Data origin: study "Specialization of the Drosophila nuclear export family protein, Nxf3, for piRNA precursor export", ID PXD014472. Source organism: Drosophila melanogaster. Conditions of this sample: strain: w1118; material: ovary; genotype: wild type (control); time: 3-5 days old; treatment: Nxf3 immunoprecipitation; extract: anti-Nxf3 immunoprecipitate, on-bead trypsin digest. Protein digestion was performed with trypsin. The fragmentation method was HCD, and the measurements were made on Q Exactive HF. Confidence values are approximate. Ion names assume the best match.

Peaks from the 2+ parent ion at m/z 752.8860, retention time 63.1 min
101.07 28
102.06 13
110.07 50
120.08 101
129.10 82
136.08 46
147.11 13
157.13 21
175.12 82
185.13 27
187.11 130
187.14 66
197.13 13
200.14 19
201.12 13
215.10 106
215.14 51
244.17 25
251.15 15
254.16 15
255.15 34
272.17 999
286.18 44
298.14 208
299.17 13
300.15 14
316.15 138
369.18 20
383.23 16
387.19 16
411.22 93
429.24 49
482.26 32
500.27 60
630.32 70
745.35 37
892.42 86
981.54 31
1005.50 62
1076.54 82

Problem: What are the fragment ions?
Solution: 175.12: y1 +R, 272.17: y2 +P, 630.32: y6, 745.35: y7 +D, 892.42: y8 +F, 1005.50: y9 +I, 1076.54: y10 +A, 215.10: b2 +DV, 316.15: b3 +T, 429.24: b4 +I, 500.27: b5 +A, 254.16: y2-18, 255.15: y2-17, 298.14: b3-18, 411.22: b4-18, 482.26: b5-18, 187.11: a2, 157.13: IA-28 internal, 185.13: IA internal, 187.14: TI-28 internal, 197.13: TI-18 internal, 201.12: VT internal, 215.14: TI internal, 286.18: TIA internal, 369.18: GVDP internal, 120.08: F immonium

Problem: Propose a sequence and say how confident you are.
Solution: DVTIAIFDSGVDPR, very strong

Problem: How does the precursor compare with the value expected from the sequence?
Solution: Calculation gives m/z 752.8857, hence an error of +0.3 ppm.

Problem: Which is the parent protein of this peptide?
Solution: Tripeptidyl-peptidase 2 (TppII, Q9V6K1), residues 124 to 137.

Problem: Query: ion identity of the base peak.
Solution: The ion y2 accounts for m/z 272.17: the last 2 residues (PR), charge 1+.